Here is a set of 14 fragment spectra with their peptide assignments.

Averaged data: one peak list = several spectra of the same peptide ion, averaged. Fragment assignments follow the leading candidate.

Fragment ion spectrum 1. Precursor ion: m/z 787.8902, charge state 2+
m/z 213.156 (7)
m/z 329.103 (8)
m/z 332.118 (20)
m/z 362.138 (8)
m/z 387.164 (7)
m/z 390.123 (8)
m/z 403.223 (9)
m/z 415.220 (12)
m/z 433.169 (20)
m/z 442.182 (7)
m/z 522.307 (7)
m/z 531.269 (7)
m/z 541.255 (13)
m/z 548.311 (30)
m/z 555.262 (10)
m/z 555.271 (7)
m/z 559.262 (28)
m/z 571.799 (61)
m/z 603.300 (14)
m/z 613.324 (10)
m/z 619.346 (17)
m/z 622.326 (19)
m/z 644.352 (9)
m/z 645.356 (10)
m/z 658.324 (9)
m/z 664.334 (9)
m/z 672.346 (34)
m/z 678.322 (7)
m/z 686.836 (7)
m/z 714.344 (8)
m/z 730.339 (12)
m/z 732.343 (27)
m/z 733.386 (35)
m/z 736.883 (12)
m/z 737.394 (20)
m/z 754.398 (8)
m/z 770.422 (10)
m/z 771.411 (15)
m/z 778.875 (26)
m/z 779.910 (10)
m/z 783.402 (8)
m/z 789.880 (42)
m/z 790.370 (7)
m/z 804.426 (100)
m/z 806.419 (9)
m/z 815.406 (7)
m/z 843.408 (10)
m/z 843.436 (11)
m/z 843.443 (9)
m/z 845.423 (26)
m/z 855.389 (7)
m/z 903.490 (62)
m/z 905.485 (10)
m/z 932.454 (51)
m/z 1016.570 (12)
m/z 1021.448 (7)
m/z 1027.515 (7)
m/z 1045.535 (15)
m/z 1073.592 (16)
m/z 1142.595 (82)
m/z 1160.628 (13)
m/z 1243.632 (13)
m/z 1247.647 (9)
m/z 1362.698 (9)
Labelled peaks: 1142.595 is y10+, 571.799 is y10++, 932.454 is y8+, 732.343 is y6+, 845.423 is y7+, 778.875 is parent-H2O++, 332.118 is b3+, 433.169 is b4+, 622.326 is y11++, 1045.535 is y9+, 603.300 is y5+, 1243.632 is y11+, 730.339 is b7+, 843.408 is b8+, 613.324 is y11-H2O++, 403.223 is y3+, 362.138 is internal MET, 1027.515 is y9-H2O+, 678.322 is y12-NH3++, 686.836 is y12++
Assignment: AMETPISLEAEDIR (0.99)

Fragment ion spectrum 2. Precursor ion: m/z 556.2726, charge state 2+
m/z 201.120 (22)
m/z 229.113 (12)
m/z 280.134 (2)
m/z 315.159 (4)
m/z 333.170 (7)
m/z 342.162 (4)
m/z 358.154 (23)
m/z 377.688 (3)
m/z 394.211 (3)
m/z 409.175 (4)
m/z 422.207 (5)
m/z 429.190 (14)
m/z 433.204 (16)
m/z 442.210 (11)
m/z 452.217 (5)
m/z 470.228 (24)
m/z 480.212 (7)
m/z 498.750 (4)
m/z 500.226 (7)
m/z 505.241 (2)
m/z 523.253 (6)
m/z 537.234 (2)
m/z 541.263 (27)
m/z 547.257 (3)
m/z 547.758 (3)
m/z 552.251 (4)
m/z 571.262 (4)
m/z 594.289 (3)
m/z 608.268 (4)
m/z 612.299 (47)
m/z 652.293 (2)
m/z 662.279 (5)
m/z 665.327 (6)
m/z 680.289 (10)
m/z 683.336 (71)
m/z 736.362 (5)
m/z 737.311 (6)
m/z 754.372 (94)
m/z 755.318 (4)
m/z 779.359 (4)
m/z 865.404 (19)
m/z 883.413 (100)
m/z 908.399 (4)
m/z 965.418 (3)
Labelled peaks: 883.413 is y9+, 754.372 is y8+, 683.336 is y7+, 612.299 is y6+, 541.263 is y5+, 470.228 is y4+, 358.154 is b3+, 201.120 is a2+, 865.404 is y9-H2O+, 433.204 is y9-H2O++, 429.190 is b4+, 229.113 is b2+, 442.210 is y9++, 333.170 is y3+, 500.226 is b5+, 523.253 is y5-H2O+, 665.327 is y7-H2O+, 736.362 is y8-H2O+, 452.217 is y4-H2O+, 409.175 is internal AAHE, 571.262 is b6+, 908.399 is b9+, 315.159 is y3-H2O+, 779.359 is b8+, 498.750 is y10++, 547.758 is parent-H2O++ isotope, 377.688 is y8++, 547.257 is parent-H2O++, 594.289 is y6-H2O+, 965.418 is b10+, 280.134 is internal AAH
Assignment: DIEAAAAHEGK (0.99)

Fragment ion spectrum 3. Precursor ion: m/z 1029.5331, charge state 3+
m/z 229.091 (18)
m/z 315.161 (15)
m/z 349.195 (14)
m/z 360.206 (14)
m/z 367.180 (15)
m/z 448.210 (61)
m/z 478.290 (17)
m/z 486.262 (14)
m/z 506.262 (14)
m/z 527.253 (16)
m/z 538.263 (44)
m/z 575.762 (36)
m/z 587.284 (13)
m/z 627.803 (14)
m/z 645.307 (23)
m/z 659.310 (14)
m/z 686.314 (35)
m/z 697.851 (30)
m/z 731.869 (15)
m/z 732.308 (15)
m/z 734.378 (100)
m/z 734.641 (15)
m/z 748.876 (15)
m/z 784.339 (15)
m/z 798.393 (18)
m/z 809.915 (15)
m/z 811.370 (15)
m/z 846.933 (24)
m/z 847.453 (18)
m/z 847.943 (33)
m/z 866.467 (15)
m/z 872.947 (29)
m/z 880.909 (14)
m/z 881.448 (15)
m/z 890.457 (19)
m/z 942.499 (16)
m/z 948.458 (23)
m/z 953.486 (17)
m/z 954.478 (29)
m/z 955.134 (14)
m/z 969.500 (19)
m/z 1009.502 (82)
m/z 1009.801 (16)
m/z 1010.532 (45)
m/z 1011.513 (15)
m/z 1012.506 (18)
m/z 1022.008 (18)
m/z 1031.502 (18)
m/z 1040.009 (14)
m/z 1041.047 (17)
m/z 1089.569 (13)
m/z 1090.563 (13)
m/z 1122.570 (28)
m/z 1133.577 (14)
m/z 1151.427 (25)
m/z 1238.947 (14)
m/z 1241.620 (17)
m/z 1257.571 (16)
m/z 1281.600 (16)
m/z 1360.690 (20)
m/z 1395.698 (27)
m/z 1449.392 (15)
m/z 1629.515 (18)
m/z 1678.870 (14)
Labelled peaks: 734.378 is y6+, 1009.502 is y9+, 538.263 is y4+, 575.762 is b11-H2O++, 697.851 is b13++, 1122.570 is y10+, 1395.698 is y12+, 846.933 is y15++, 1360.690 is y24++, 798.393 is y14++, 1281.600 is b12+, 748.876 is y13++, 881.448 is y7+, 315.161 is internal VQS
Assignment: ASAHPFENVQSLLPVTSWLGAFPVPEHR (0.90)

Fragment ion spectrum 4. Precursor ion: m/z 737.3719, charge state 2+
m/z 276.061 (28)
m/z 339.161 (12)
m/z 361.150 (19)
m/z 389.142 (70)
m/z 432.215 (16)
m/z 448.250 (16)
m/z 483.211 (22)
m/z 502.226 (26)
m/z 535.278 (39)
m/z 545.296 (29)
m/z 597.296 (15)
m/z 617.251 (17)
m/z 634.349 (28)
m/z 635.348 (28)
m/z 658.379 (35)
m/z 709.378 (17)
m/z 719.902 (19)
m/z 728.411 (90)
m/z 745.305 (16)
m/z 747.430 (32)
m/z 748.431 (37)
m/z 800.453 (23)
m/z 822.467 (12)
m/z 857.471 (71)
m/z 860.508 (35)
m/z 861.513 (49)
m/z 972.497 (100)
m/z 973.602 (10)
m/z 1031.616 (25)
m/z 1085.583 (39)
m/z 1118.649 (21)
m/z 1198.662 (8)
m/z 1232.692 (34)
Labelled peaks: 972.497 is y10+, 857.471 is y9+, 389.142 is b3+, 1085.583 is y11+, 658.379 is y6+, 545.296 is y5+, 276.061 is b2+, 502.226 is b4+, 800.453 is y8+, 361.150 is a3+, 617.251 is b5+, 745.305 is b7+, 432.215 is y4+, 1198.662 is y12+
Assignment: C[Carbamidomethyl]DLLDGAALLDAAR (0.99)

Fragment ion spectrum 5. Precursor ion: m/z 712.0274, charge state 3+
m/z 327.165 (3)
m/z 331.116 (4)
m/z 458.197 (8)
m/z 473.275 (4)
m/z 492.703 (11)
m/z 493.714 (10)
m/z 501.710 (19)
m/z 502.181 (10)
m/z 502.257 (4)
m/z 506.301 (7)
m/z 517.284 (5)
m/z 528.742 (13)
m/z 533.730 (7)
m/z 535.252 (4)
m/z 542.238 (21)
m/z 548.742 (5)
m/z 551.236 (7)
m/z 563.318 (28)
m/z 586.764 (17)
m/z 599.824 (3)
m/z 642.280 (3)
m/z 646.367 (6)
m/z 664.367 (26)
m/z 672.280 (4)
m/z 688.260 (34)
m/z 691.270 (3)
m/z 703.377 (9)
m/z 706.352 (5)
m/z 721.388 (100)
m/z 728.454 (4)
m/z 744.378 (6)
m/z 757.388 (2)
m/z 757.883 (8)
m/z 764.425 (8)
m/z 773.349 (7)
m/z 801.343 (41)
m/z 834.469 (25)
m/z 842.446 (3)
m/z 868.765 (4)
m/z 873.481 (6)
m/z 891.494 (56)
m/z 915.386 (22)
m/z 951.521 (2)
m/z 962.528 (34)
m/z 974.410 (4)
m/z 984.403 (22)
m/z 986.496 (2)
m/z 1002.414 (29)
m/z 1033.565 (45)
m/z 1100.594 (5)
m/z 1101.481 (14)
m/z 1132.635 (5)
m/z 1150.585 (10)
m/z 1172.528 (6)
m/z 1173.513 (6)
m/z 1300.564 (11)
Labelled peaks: 721.388 is y7+, 891.494 is y9+, 1033.565 is y11+, 801.343 is b6+, 688.260 is b5+, 962.528 is y10+, 1002.414 is b8+, 563.318 is y5+, 664.367 is y6+, 834.469 is y8+, 984.403 is b8-H2O+, 915.386 is b7+, 542.238 is b9-H2O++, 501.710 is b8++, 586.764 is b10++, 1101.481 is b9+, 1300.564 is b12+, 492.703 is b8-H2O++, 502.181 is b4+, 703.377 is y7-H2O+, 458.197 is b7++, 506.301 is y4+, 773.349 is a6+, 551.236 is b9++, 1172.528 is b10+, 873.481 is y9-H2O+, 1173.513 is b10+ isotope, 1132.635 is y12+, 517.284 is y11++, 974.410 is a8+, 642.280 is b12-NH3++
Assignment: DRDDWINSVAAGLGTGALFR (0.99)

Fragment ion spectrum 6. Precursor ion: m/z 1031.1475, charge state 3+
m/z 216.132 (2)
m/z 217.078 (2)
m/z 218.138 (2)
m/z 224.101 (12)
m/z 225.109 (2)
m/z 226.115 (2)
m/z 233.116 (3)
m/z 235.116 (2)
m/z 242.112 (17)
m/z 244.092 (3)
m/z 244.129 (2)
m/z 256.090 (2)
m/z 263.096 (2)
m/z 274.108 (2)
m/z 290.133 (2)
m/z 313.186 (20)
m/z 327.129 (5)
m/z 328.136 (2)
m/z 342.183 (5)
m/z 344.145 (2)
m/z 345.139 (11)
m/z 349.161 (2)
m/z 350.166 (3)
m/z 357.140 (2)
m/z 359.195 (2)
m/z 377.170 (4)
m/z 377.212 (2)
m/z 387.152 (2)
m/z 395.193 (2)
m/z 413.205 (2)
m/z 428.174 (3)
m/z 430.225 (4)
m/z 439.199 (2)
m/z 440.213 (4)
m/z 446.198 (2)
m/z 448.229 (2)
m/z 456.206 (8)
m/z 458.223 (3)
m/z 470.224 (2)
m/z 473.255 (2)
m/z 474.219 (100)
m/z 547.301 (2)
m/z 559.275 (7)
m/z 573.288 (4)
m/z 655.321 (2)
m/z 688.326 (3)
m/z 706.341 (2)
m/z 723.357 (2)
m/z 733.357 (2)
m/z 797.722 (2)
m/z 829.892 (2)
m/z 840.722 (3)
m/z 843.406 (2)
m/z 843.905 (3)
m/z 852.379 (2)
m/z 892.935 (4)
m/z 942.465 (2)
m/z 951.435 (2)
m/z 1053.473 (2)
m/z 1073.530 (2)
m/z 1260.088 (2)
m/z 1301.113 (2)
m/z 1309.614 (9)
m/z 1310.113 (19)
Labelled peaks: 474.219 is y5+, 313.186 is internal NVV, 1310.113 is b24++ isotope, 242.112 is internal PSG, 224.101 is internal PSG-H2O, 345.139 is b4+, 1309.614 is b24++, 456.206 is y5-H2O+, 559.275 is b6+, 327.129 is b4-H2O+, 573.288 is y6+, 892.935 is b17++, 430.225 is a5+, 440.213 is b5-H2O+, 377.170 is y4+, 233.116 is y2+, 458.223 is b5+, 688.326 is b7-H2O+, 244.092 is b3+, 843.905 is b16++ isotope, 448.229 is internal PHNV, 1073.530 is b20++, 1260.088 is b23++, 244.129 is internal SGV, 235.116 is internal PH, 843.406 is b16++, 226.115 is internal SGV-H2O, 274.108 is internal GDT, 344.145 is internal DEV, 706.341 is b7+, 217.078 is internal DT, 256.090 is internal GDT-H2O, 942.465 is b18++, 349.161 is internal PHN, 377.212 is internal TFK, 413.205 is internal EVPS, 290.133 is y3+, 1301.113 is b24-NH3++, 951.435 is y17++, 547.301 is internal PHNVV, 328.136 is b4-H2O+ isotope
Assignment: AGDTITFKNNAGFPHNVVFDEDEVPSGVD (0.99)

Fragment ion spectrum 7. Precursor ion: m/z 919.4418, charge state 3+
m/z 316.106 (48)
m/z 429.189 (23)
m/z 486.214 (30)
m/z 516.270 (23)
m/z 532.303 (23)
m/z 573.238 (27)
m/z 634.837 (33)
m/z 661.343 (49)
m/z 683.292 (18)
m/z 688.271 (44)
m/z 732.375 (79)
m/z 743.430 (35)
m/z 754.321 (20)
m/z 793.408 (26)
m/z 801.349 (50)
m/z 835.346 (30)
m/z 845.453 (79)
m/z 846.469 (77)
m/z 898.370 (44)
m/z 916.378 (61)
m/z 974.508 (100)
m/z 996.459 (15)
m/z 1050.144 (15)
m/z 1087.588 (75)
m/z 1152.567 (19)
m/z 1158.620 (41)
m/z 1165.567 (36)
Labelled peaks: 974.508 is y9+, 732.375 is y7+, 845.453 is y8+, 846.469 is y8+ isotope, 1087.588 is y10+, 916.378 is b9+, 801.349 is b8+, 661.343 is y6+, 316.106 is b3+, 688.271 is b7+, 898.370 is b9-H2O+, 1158.620 is y11+, 634.837 is y12-H2O++, 486.214 is b5+, 573.238 is b6+, 532.303 is y5+, 429.189 is b4+, 683.292 is internal PEEAQQ
Assignment: DAELGSDIDPEEAQQALEIAEANLSK (0.99)

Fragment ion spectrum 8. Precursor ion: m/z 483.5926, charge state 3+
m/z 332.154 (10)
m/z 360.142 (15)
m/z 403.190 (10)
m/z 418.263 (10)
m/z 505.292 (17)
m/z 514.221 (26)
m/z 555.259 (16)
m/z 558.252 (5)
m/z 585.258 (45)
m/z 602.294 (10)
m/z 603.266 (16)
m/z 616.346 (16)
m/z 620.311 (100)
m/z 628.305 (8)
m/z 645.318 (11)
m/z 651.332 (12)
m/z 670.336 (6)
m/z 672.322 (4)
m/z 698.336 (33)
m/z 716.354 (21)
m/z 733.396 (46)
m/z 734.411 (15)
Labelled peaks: 620.311 is y6+, 733.396 is y7+, 585.258 is b6-H2O+, 698.336 is b7-H2O+, 716.354 is b7+, 505.292 is y5+, 603.266 is b6+, 734.411 is y7+ isotope, 645.318 is internal PDFATI, 602.294 is y6-H2O+, 418.263 is y4+
Assignment: APDFATIIN[Deamidated]SVTAK (0.90)

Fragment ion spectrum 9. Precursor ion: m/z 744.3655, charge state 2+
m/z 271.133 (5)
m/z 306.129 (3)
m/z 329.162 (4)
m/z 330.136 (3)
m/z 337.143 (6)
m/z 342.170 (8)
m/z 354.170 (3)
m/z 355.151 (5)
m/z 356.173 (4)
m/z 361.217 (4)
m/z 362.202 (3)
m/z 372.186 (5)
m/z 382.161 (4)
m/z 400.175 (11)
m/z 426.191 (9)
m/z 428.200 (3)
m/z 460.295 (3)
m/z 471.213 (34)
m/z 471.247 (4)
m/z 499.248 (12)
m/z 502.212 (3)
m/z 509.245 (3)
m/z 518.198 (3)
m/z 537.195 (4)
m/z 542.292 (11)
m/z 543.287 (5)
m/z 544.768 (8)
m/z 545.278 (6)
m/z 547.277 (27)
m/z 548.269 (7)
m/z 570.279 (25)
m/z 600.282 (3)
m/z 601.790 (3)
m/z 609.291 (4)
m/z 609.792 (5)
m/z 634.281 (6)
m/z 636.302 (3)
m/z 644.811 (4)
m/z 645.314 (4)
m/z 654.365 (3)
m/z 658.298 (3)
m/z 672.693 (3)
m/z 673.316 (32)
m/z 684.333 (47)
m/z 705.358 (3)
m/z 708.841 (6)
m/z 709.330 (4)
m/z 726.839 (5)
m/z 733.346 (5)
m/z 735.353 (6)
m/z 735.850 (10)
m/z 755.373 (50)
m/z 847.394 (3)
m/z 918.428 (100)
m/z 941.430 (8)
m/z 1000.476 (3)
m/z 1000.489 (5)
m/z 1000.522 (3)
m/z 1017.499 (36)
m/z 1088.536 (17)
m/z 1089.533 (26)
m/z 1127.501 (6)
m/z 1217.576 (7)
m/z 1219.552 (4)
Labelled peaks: 918.428 is y8+, 755.373 is y7+, 684.333 is y6+, 1017.499 is y9+, 471.213 is b6+, 673.316 is y13++, 547.277 is y5+, 570.279 is b7+, 1088.536 is y10+, 400.175 is b5+, 542.292 is a7+, 735.850 is parent-NH3++, 544.768 is y10++, 941.430 is b10+, 1217.576 is y11+, 545.278 is y10++ isotope, 708.841 is y14++, 735.353 is parent-H2O++, 1127.501 is b12+, 733.346 is b8+, 609.792 is y11++ isotope, 271.133 is b4+, 1000.489 is y9-NH3+, 372.186 is a5+, 543.287 is a7+ isotope, 609.291 is y11++, 361.217 is y3+, 645.314 is y12++ isotope, 382.161 is b5-H2O+, 644.811 is y12++, 600.282 is y11-H2O++, 509.245 is y9++, 636.302 is y12-NH3++
Assignment: AAGAEAVYAHGEVSR (0.99)

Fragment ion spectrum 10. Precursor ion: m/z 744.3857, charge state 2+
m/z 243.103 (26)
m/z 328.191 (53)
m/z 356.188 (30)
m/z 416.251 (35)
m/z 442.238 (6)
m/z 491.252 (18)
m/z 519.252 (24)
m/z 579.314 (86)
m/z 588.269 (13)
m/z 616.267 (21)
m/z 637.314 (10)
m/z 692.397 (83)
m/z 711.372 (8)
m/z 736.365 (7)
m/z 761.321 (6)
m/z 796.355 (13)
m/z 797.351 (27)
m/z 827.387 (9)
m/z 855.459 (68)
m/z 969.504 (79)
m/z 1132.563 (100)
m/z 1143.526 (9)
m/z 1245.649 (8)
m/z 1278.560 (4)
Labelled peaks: 1132.563 is y8+, 579.314 is y4+, 692.397 is y5+, 969.504 is y7+, 855.459 is y6+, 328.191 is a5+, 416.251 is y3+, 356.188 is b5+, 243.103 is b4+, 519.252 is b6+, 616.267 is b7-NH3+, 491.252 is a6+, 796.355 is b8+, 1245.649 is y9+
Assignment: AGGGIYNYLYQLR (0.99)

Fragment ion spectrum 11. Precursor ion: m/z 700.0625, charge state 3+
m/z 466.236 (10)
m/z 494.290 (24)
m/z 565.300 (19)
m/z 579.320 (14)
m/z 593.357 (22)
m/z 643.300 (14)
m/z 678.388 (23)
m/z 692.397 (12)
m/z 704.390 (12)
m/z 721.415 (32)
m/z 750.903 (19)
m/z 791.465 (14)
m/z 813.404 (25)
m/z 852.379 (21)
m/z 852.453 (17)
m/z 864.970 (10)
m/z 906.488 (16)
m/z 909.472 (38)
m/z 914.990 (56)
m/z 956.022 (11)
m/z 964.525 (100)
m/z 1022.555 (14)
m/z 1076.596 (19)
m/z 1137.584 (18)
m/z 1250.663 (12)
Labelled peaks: 964.525 is y17++, 914.990 is y16++, 909.472 is y8+, 721.415 is y6+, 494.290 is y4+, 593.357 is y5+, 1076.596 is b10+, 750.903 is y13++, 1137.584 is y10+, 852.453 is y7+, 1022.555 is y9+, 704.390 is y6-NH3+, 1250.663 is y11+, 466.236 is internal TNLH
Assignment: AVVTNLHLLDLGMQVSLFK (0.99)

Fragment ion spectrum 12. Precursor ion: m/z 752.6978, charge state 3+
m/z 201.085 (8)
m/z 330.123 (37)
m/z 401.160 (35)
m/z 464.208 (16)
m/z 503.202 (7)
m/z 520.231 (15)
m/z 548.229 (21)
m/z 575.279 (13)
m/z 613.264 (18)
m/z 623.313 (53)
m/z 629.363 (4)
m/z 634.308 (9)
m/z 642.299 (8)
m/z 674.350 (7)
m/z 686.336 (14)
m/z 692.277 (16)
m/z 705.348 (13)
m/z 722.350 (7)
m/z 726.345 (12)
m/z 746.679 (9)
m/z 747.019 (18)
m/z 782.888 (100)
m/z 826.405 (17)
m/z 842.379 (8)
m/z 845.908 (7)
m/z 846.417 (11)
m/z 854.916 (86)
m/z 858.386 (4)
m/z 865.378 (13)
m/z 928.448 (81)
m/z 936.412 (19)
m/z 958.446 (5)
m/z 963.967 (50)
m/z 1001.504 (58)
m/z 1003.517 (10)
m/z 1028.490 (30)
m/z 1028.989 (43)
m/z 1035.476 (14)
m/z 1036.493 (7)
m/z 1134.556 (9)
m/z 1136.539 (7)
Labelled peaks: 782.888 is y15++, 854.916 is y17++, 928.448 is y18++, 963.967 is y19++, 1028.989 is y20++ isotope, 330.123 is b3+, 401.160 is b4+, 1028.490 is y20++, 548.229 is b5+, 936.412 is y9+, 747.019 is parent-H2O+++ isotope, 826.405 is y16++, 692.277 is b7+, 464.208 is y4+, 520.231 is a5+, 1035.476 is y10+, 705.348 is y7+, 865.378 is y8+, 846.417 is y17-H2O++ isotope, 634.308 is y6+, 1134.556 is y11+, 746.679 is parent-H2O+++, 201.085 is b2+, 1036.493 is y10+ isotope, 845.908 is y17-H2O++, 629.363 is internal PPHVVV
Assignment: AEEAFGSPPHVVVAC[Carbamidomethyl]AGIMDAK (0.99)

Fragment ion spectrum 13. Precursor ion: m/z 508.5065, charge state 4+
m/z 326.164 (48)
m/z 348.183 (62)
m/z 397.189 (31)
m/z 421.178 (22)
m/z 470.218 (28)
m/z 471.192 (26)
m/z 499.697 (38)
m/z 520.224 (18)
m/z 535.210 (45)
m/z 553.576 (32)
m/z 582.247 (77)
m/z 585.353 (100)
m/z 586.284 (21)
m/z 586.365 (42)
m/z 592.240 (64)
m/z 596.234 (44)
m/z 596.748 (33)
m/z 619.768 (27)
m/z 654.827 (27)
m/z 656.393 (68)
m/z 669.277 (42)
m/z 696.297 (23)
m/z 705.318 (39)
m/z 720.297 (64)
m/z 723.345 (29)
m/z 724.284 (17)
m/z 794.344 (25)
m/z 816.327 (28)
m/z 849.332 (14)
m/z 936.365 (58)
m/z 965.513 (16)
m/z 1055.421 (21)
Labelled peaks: 585.353 is y5+, 582.247 is b12-H2O++, 656.393 is y6+, 326.164 is internal PDI, 586.365 is y5+ isotope, 705.318 is b6-H2O+, 553.576 is b17+++, 723.345 is b6+, 470.218 is b8++, 654.827 is y14++, 619.768 is b13++, 421.178 is internal HAPD, 586.284 is b5+
Assignment: AIHTYHSEGAGGGHAPDIIK (0.90)

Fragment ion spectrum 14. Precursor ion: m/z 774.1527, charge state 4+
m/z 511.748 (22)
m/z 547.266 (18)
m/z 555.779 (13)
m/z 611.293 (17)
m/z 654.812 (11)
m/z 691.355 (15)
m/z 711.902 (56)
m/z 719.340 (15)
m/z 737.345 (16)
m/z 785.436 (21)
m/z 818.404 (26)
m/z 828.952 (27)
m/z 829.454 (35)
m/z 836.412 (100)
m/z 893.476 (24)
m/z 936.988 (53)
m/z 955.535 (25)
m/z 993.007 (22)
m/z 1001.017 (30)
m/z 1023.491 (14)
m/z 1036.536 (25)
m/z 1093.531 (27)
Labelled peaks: 836.412 is b9+, 711.902 is y13++, 936.988 is y17++, 829.454 is y15++ isotope, 1001.017 is y18++, 828.952 is y15++, 1093.531 is b11+, 818.404 is b9-H2O+, 1036.536 is y19++, 955.535 is y9+, 893.476 is y16++, 511.748 is b10++, 785.436 is y14++, 547.266 is b11++, 611.293 is b12++, 737.345 is b8+, 719.340 is b14++, 691.355 is y19+++, 654.812 is b13++
Assignment: AIVGHDGSVWAQSESFPELKPEEVAGIIK (0.90)

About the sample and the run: Species of origin: Zea mays. Fragmentation by CID.